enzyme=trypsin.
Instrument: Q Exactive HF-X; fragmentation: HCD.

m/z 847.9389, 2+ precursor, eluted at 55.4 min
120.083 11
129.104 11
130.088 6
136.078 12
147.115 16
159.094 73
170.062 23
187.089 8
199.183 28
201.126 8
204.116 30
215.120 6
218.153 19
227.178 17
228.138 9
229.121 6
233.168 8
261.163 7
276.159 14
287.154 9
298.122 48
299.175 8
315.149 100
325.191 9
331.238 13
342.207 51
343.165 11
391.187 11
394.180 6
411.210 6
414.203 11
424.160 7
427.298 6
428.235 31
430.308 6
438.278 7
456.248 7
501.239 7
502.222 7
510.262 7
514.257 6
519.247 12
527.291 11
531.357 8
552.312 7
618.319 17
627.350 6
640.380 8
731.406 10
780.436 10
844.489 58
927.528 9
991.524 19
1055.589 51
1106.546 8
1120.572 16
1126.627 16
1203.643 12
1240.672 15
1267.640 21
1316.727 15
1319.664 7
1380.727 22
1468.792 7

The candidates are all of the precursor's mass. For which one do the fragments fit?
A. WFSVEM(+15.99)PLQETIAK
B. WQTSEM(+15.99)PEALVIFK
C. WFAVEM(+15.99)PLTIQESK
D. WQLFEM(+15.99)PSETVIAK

It's D: WQLFEM(+15.99)PSETVIAK.

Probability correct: 99%
Fragment matches: 315.149 = b2; 159.094 = Imm-W; 844.489 = y8; 298.122 = b2-17; 428.235 = b3; 1380.727 = y12; 1267.640 = y11; 991.524 = y9; 218.153 = y2; 1120.572 = y10; 147.115 = y1; 1316.727 = y12-64; 331.238 = y3; 1203.643 = y11-64; 129.104 = y1-18; 120.083 = Imm-F; 287.154 = a2; 927.528 = y9-64; 201.126 = y2-17; 233.168 = int(LF-28); 531.357 = y5; 424.160 = int(FEM(+15.99)); 261.163 = int(LF); 514.257 = int(PSETV); 130.088 = y1-17; 430.308 = y4; 411.210 = b3-17